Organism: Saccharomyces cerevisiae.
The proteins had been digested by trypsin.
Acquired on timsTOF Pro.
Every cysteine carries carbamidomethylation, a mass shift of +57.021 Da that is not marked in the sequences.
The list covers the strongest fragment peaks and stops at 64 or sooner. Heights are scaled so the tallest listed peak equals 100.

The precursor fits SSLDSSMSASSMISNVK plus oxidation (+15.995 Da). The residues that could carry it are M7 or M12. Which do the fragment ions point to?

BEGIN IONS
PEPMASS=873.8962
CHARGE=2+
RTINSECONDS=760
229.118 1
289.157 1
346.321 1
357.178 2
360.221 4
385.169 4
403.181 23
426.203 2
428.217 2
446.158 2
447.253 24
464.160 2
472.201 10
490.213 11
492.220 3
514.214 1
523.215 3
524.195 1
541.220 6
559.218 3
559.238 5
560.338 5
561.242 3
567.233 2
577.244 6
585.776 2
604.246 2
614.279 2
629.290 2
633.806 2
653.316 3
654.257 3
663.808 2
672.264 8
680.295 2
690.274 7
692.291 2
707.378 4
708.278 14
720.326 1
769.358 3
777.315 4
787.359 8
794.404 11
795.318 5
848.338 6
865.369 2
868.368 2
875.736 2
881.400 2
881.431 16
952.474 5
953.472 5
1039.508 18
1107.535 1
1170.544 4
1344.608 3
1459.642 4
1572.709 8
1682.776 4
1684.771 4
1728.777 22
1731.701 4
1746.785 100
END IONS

The evidence from b7 at 708.278, y8 at 881.431 and y10 at 1039.508 fits M12 and not M7. The modification is placed on M12, which gives SSLDSSMSASSM[Oxidation]ISNVK.

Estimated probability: 0.99
Identified fragments: 229.12 (int LD), 360.22 (y3), 385.17 (b4-H2O), 403.18 (b4), 447.25 (y4), 472.20 (b5-H2O), 490.21 (b5), 559.24 (b6-H2O), 560.34 (y5), 577.24 (b6), 585.78 (y11²⁺), 629.29 (y12²⁺), 663.81 (y13-H2O²⁺), 690.27 (b7-H2O), 707.38 (y6), 708.28 (b7), 777.32 (b8-H2O), 794.40 (y7), 795.32 (b8), 848.34 (b9-H2O), 865.37 (parent-NH3²⁺), 881.43 (y8), 952.47 (y9), 953.47 (y9 isotope), 1039.51 (y10), 1170.54 (y11), 1344.61 (y13), 1459.64 (y14), 1572.71 (y15), 1746.79 (parent)